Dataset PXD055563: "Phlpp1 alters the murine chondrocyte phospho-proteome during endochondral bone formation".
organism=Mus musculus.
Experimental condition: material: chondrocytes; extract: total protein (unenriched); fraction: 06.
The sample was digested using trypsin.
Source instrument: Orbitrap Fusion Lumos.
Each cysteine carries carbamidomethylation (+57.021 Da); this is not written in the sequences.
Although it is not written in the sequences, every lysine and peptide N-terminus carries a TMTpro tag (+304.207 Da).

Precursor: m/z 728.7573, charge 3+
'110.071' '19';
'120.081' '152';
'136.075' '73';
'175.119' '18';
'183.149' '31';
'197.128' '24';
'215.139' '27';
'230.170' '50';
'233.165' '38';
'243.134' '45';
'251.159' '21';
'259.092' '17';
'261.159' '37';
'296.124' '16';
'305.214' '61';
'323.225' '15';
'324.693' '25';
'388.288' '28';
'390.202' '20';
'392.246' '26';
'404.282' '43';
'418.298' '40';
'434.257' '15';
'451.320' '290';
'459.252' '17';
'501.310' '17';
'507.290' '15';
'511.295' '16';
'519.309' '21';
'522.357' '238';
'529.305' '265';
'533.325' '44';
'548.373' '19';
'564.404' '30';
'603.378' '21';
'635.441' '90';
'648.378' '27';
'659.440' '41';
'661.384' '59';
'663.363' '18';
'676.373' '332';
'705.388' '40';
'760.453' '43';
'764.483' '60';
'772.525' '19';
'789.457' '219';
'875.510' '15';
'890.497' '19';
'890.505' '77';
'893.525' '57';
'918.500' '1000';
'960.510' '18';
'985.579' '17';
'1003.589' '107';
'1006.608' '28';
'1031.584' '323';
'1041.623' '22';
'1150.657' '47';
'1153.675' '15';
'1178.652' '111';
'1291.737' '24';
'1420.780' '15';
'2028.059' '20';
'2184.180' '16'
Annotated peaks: 918.500 -> b5 | 676.373 -> b3 | 1031.584 -> b6 | 451.320 -> y1 | 529.305 -> b2 | 522.357 -> y2 | 789.457 -> b4 | 120.081 -> imm(F) | 1178.652 -> b7 | 1003.589 -> a6 | 635.441 -> y3 | 890.505 -> a5 | 305.214 -> intact tag | 764.483 -> y4 | 893.525 -> y5 | 1150.657 -> a7 | 243.134 -> LE internal | 233.165 -> FL-CO internal | 261.159 -> FL internal | 1006.608 -> y6 | 215.139 -> LE-CO internal | 648.378 -> a3 | 392.246 -> b1 | 1291.737 -> b8 | 390.202 -> FLE internal | 110.071 -> imm(H) | 501.310 -> a2 | 259.092 -> EE internal | 511.295 -> b2-H2O | 1153.675 -> y7 | 1420.780 -> b9 | 875.510 -> y5-H2O | 507.290 -> b6-H2O++
Ranking:
1) SHFLEIFLEELAK [near certain, 99%]
Modifications: only the fixed ones
Formula: C91[13C]14H164N18[15N]4O27
Matched intensity: 81%
Source protein: Ribosomal RNA processing protein 1 homolog A (Rrp1, P56183)
Protein positions: 167-179
Protein's organism: Mus musculus